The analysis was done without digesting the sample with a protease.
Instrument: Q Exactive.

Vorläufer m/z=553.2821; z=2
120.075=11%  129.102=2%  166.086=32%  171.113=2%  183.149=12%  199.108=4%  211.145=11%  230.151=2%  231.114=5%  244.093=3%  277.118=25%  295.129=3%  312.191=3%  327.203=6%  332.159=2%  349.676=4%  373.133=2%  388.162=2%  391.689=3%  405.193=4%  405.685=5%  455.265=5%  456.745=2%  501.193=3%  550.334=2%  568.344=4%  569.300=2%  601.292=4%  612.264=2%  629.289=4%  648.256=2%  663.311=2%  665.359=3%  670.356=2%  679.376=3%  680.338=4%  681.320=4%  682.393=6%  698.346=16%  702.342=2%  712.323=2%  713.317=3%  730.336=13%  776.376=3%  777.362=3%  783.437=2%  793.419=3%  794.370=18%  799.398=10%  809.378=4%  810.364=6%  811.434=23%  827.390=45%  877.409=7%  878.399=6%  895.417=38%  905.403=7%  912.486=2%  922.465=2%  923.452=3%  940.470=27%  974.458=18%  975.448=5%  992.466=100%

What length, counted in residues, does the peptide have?
9 amino acid residues.

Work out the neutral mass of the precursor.
1104.550 Da, where the mass equals 2 times (m/z − 1.00728).

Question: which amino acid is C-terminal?
Residue: phenylalanine (F).

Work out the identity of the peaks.
y_1 (166.086); internal-PT-CO (171.113); a_2 (183.149); internal-PT (199.108); b_2 (211.145); internal-TK (230.151); internal-NE (244.093); y_2-H2O (277.118); y_2 (295.129); b_3 (312.191); internal-PTK (327.203); internal-NEE (373.133); internal-PTKQ (455.265); internal-QNEE (501.193); b_5-H2O (550.334); b_5 (568.344); internal-PTKQN (569.300); y_5-H2O (648.256); b_6-NH3 (665.359); b_6 (682.393); internal-PTKQNE (698.346); a_7 (783.437); b_7-H2O (793.419); y_6 (794.370); b_7 (811.434); y_7-H2O (877.409); y_7-NH3 (878.399); y_7 (895.417); b_8-H2O (922.465); b_8-NH3 (923.452); b_8 (940.470); y_8-H2O (974.458); y_8-NH3 (975.448); y_8 (992.466)

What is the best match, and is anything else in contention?
* LPTKQNEEF (confidence 0.99)

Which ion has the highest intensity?
m/z 992.466, ion y_8, the last 8 residues (PTKQNEEF), charge 1+.

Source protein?
Protein RER1 (RER1, O15258), residues 101 to 109.

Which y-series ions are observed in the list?
y1, y2, y6, y7 and y8.